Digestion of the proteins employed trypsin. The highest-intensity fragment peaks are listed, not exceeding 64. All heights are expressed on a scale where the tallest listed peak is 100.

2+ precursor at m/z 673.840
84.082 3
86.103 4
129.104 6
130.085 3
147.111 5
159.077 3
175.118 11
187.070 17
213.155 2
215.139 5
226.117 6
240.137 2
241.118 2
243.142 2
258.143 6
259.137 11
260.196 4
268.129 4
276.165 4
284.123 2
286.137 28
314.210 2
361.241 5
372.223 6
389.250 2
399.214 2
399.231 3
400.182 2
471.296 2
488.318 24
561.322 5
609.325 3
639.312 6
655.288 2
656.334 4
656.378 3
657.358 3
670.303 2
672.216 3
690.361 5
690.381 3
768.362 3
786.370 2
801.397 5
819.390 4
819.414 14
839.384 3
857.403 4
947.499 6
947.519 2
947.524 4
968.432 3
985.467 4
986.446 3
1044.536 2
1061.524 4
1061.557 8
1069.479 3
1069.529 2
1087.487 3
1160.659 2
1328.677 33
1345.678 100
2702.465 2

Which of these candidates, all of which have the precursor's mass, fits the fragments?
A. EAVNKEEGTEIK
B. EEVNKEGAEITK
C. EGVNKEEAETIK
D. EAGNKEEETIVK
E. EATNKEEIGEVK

Best fit: C
Looking at matched b and y ions, we get 5 for A, 7 for B, 16 for C, 2 for D and 2 for E.

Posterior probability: 0.99
Annotated peaks: 84.082 immonium K-NH3; 130.085 y1-NH3; 147.111 y1; 159.077 a2; 187.070 b2; 258.143 a3; 260.196 y2; 268.129 b3-H2O; 286.137 b3; 361.241 y3; 399.231 internal GVNK; 400.182 b4; 561.322 y5; 609.325 y11++; 639.312 b6-H2O; 690.361 y6; 768.362 b7-H2O; 786.370 b7; 801.397 y7-H2O; 819.414 y7; 839.384 b8-H2O; 857.403 b8; 947.499 y8; 968.432 b9-H2O; 986.446 b9; 1044.536 y9-NH3; 1061.557 y9; 1069.479 b10-H2O; 1087.487 b10